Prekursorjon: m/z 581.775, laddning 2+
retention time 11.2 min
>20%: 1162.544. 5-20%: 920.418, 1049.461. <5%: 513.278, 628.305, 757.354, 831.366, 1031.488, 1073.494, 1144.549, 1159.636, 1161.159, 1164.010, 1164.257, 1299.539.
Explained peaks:
513.278,y5
628.305,y6
757.354,y7
920.418,y8
1049.461,y9
1073.494,b9
1162.544,prec
Putative peptide: LEYEDHKSAA [near certain]
Mods: none | Chemical formula: C50H75N13O19 | Theoretical neutral mass: 1161.5302 Da | Explained intensity: 89% | Bonds covered: 6 of 9 | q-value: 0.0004 | Source protein: Heterogeneous nuclear ribonucleoprotein R (HNRNPR, O43390) | Residues: 294-303 | Protein's organism: Homo sapiens | Residues whose order the peaks leave open: H6-A9

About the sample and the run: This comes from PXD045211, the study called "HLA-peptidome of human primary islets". The sample derives from Homo sapiens. Sample details: material: pancreatic islets; clinical group: non-diabetic donor; treatment: none (untreated); extract: HLA class I-bound peptides (W6/32 immunoprecipitation). The analysis was done without digesting the sample with a protease. MS instrument: timsTOF SCP.